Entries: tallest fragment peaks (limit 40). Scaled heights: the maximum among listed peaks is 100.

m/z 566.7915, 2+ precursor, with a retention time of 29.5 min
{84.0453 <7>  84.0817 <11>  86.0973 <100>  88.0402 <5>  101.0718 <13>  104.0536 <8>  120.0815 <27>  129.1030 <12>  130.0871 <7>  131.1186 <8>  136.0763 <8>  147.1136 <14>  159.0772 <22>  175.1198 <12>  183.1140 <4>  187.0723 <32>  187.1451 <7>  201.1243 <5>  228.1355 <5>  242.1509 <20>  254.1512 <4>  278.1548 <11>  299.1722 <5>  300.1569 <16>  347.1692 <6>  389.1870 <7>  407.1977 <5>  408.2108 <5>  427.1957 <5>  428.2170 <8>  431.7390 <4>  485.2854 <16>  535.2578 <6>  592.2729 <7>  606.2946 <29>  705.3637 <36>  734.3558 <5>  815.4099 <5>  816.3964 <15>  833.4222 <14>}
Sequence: DALQVAQEMK
Chance of being right: 99%
Modifications: none
Chemical formula: C47H81N13O17S
Calculated monoisotopic mass: 1131.5594 Da
Fragment ions:
  86.0973 imm L/I
  705.3637 y6
  187.0723 b2
  606.2946 y5
  159.0772 a2
  242.1509 internal-LQ
  300.1569 b3
  816.3964 y7-NH3
  147.1136 y1
  833.4222 y7
  101.0718 imm Q
  129.1030 y1-H2O
  278.1548 y2
  84.0817 imm K-NH3
  428.2170 b4
  104.0536 imm M
  84.0453 imm E-H2O
  130.0871 y1-NH3
  389.1870 y3-H2O
  535.2578 y4
  88.0402 a1
  228.1355 internal-QV
  408.2108 y7-H2O(2+)
  299.1722 internal-QVA
  407.1977 y3
  815.4099 y7-H2O

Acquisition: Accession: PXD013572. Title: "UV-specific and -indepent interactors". Taxonomy: Homo sapiens. enzyme=trypsin. Fragment spectra were generated by HCD and measured on Q Exactive.